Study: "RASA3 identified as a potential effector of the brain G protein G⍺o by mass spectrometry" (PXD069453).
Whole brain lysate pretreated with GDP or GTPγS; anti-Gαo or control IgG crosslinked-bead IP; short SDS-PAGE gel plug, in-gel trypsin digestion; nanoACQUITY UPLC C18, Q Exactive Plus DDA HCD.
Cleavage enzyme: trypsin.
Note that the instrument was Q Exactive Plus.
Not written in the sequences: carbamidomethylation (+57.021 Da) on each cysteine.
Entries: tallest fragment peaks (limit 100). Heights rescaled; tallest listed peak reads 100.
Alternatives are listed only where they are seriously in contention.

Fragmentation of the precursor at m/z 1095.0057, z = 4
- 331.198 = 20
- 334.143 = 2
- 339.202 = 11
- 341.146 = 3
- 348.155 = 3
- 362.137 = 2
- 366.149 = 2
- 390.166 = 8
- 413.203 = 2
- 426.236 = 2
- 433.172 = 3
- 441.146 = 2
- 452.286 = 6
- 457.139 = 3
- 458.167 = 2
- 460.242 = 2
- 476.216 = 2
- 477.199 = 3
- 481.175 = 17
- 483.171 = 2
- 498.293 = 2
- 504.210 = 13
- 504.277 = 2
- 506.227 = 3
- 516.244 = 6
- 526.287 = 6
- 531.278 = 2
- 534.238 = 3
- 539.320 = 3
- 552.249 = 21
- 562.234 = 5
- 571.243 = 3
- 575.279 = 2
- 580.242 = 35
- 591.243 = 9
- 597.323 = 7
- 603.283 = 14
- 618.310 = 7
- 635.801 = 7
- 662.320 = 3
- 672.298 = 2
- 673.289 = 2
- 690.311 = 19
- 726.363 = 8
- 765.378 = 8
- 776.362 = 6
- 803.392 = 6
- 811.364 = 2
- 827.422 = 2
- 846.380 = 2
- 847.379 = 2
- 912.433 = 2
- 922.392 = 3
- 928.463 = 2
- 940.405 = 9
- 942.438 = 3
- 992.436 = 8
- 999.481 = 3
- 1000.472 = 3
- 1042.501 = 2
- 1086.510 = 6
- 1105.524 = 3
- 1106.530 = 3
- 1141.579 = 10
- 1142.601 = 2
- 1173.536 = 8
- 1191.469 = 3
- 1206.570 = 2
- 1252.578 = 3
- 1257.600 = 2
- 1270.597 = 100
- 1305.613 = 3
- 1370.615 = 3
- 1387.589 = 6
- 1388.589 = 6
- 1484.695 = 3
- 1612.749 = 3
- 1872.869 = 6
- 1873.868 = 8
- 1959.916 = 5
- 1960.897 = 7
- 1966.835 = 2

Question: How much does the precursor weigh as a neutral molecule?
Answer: 4375.994 Da, which is the difference m/z − 1.00728 multiplied by 4.

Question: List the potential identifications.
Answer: FAM(+15.99)DVPVSELAETDENSDPQIISPYENVPSSSFFSAEPSK [near certain]

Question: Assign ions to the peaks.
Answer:
331.198 y3
460.242 y4
531.278 y5
618.310 y6
765.378 y7
999.481 y9
1086.510 y10
1173.536 y11
1270.597 y12
635.801 y12^2
1612.749 y15
1872.869 y17
1959.916 y18
366.149 b3
481.175 b4
580.242 b5
776.362 b7
992.436 b9
1105.524 b10
1305.613 b12
1966.835 b18
1252.578 y12-H2O
516.244 b5-CH4SO
562.234 b5-H2O
552.249 a5
339.202 internal-PQI
341.146 internal-DPQ
348.155 internal-SPY
362.137 internal-M(+15.99)DV
390.166 internal-PYE
413.203 internal-PVSE
452.286 internal-PQII
477.199 internal-SPYE
504.210 internal-PYEN
506.227 internal-YENV
526.287 internal-PVSEL
539.320 internal-PQIIS
597.323 internal-PVSELA
1106.530 b10 M+1
1873.868 y17 M+1

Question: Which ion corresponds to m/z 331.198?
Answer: The peak at m/z 331.198 belongs to y3, i.e. the last 3 residues (PSK), charge 1+.